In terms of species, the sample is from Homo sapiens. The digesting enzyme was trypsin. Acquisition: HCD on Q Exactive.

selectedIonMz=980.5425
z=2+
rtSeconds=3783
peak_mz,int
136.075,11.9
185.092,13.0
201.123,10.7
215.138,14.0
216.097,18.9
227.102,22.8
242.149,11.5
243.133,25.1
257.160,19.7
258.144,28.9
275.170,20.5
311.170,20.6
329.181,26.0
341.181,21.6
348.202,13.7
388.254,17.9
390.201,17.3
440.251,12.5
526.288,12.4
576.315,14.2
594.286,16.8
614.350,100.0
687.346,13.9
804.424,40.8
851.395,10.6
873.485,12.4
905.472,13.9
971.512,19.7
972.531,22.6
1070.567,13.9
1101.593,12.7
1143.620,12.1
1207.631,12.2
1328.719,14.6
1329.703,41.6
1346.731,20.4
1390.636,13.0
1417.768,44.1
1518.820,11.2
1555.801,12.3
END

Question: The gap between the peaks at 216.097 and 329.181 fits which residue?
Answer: The separation is 113.084, consistent with leucine or isoleucine (L/I) at residue mass 113.084.

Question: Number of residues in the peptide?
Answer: It has 17 residues.

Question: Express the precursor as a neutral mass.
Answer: Applying (m/z − 1.00728) × 2 yields 1959.070 Da.

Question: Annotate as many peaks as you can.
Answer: y(5) at 614.350 | y(12) at 1417.768 | b(12)-NH3 at 1329.703 | y(2)-NH3 at 258.144 | b(3) at 329.181 | int EI at 243.133 | int PE at 227.102 | b(3)-H2O at 311.170 | y(2) at 275.170 | b(12) at 1346.731 | y(8) at 971.512 | y(2)-H2O at 257.160 | b(2) at 216.097 | y(3) at 388.254 | b(12)-H2O at 1328.719 | int PLHVE at 576.315 | int LT at 215.138 | y(9) at 1070.567 | int PLH at 348.202 | b(10)-NH3 at 1101.593 | b(5)-NH3 at 526.288 | b(8)-NH3 at 873.485 | b(14)-NH3 at 1555.801 | y(10) at 1207.631 | int IQ at 242.149 | y(13) at 1518.820 | int SL at 201.123

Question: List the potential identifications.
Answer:
1. QSLLTPLHVEIDPEIQK - 99%

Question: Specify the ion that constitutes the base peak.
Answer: The signal at m/z 614.350 is annotated y(5): the last 5 residues (PEIQK), charge 1+.